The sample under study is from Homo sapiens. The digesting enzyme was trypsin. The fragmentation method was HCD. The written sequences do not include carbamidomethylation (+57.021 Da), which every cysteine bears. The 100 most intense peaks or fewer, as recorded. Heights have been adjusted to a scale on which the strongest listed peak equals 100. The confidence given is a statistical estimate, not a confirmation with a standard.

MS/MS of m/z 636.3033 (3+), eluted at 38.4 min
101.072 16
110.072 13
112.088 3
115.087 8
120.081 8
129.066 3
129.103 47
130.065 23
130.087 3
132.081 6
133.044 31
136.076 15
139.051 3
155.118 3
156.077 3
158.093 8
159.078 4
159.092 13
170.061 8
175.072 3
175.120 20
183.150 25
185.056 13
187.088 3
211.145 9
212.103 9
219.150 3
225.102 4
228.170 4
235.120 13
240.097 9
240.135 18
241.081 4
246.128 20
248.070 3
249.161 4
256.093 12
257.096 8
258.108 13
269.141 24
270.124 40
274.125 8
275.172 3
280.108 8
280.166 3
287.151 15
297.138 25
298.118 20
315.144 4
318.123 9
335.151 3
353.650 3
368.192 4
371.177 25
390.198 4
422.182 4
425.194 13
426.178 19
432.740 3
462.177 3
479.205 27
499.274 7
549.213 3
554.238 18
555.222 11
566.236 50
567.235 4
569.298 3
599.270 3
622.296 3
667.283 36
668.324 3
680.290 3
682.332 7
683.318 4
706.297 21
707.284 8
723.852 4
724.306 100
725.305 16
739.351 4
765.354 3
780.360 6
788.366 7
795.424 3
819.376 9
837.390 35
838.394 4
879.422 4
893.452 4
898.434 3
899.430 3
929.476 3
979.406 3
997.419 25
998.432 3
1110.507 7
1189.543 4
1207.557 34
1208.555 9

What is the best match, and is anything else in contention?
QWQEKPLCLGTSGSCR
Posterior probability: 0.99
Other possibilities: none

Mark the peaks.
m/z 101.072: a1
m/z 112.088: Imm-R-NH3
m/z 133.044: Imm-C(cam)
m/z 158.093: y1-NH3
m/z 159.078: GT internal
m/z 159.092: Imm-W
m/z 175.120: y1
m/z 183.150: PL-CO internal
m/z 211.145: PL internal
m/z 240.097: QE-H2O internal
m/z 246.128: LC-CO internal
m/z 248.070: SC internal
m/z 258.108: QE internal
m/z 274.125: LC internal
m/z 287.151: a2
m/z 297.138: b2-H2O
m/z 298.118: b2-NH3
m/z 315.144: b2
m/z 318.123: y2-NH3
m/z 335.151: y2
m/z 353.650: y7-H2O^2
m/z 371.177: PLC internal
m/z 390.198: b6-H2O^2
m/z 422.182: y3
m/z 425.194: b3-H2O
m/z 426.178: b3-NH3
m/z 462.177: y4-NH3
m/z 479.205: y4
m/z 499.274: KPLC internal
m/z 549.213: y5-NH3
m/z 554.238: b4-H2O
m/z 555.222: b4-NH3
m/z 566.236: y5
m/z 567.235: y5 iso1
m/z 667.283: y6
m/z 668.324: y12^2
m/z 682.332: b5-H2O
m/z 683.318: b5-NH3
m/z 706.297: y7-H2O
m/z 707.284: y7-NH3
m/z 723.852: y13-H2O^2
m/z 724.306: y7
m/z 725.305: y7 iso1
m/z 788.366: y14-NH3^2
m/z 819.376: y8-H2O
m/z 837.390: y8
m/z 838.394: y8 iso1
m/z 893.452: b7-NH3
m/z 979.406: y9-H2O
m/z 997.419: y9
m/z 1110.507: y10
m/z 1189.543: y11-H2O
m/z 1207.557: y11
m/z 1208.555: y11 iso1

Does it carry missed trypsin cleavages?
No missed cleavages.